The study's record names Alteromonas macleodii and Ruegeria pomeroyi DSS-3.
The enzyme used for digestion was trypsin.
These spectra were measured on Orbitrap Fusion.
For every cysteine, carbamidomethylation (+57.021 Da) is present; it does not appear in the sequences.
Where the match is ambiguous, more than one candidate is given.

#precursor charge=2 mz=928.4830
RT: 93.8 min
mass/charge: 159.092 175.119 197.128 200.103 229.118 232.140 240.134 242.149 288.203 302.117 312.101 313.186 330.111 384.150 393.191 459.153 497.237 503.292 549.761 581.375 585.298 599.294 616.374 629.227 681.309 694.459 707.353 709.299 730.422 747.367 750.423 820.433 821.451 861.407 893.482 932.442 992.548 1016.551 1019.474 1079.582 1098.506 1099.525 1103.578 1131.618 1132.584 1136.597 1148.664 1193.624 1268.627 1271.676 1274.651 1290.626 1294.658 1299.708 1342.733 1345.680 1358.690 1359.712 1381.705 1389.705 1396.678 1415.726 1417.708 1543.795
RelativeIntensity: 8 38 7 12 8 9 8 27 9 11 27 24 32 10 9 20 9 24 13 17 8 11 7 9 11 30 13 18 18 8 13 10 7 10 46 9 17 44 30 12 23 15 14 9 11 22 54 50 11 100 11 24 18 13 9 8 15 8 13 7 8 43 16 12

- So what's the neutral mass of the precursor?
  Applying (m/z − 1.00728) × 2 yields 1854.951 Da.

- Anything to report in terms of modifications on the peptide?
  No modifications to list.

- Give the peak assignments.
  - 175.12: y1
- 393.19: y3
- 707.35: y6
- 820.43: y7
- 1016.55: y9
- 1103.58: y10
- 1271.68: y12
- 1415.73: y14
- 1543.80: y15
- 242.15: b3
- 313.19: b4
- 585.30: b7
- 1131.62: b13-H2O

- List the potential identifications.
  GALAQGSPASPVLSNISMR 0.99

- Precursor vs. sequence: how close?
  The error is -5.8 ppm, given a calculated m/z of 928.4884.